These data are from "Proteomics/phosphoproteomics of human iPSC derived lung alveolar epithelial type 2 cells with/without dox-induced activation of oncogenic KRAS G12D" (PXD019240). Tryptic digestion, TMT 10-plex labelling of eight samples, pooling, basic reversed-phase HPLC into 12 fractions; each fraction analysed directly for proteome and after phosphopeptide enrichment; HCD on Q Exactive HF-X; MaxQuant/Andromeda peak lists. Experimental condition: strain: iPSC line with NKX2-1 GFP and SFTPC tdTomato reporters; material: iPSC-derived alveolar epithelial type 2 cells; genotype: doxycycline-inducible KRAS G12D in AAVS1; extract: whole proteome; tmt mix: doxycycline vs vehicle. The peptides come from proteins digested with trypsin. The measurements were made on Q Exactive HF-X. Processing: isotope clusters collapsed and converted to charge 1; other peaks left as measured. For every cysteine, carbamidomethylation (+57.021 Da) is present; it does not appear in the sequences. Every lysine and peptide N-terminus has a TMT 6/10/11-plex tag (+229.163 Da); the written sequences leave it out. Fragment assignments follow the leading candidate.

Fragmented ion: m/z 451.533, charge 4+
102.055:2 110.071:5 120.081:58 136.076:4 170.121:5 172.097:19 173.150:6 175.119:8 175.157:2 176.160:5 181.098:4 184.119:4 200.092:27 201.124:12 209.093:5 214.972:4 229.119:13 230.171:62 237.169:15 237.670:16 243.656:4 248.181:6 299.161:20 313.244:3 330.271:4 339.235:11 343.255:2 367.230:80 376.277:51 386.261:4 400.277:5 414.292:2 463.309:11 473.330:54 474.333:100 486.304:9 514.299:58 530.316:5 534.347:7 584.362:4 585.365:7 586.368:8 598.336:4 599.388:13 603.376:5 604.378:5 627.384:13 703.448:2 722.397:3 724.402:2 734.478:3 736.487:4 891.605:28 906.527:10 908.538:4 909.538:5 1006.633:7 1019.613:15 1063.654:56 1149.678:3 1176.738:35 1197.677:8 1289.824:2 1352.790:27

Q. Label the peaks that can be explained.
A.
y1: 376.277
y2: 463.309
y3: 534.347
y4: 891.605
y5: 1006.633
y6: 1063.654
y7: 1176.738
y8: 1289.824
b1: 367.230
b1++: 184.119
b2: 514.299
b3: 627.384
a1: 339.235
a2: 486.304
a3: 599.388
internal GDK: 530.316
immonium H: 110.071
immonium F: 120.081
whole tag: 230.171

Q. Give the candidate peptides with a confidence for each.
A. HFLLGDKASK, probability 99%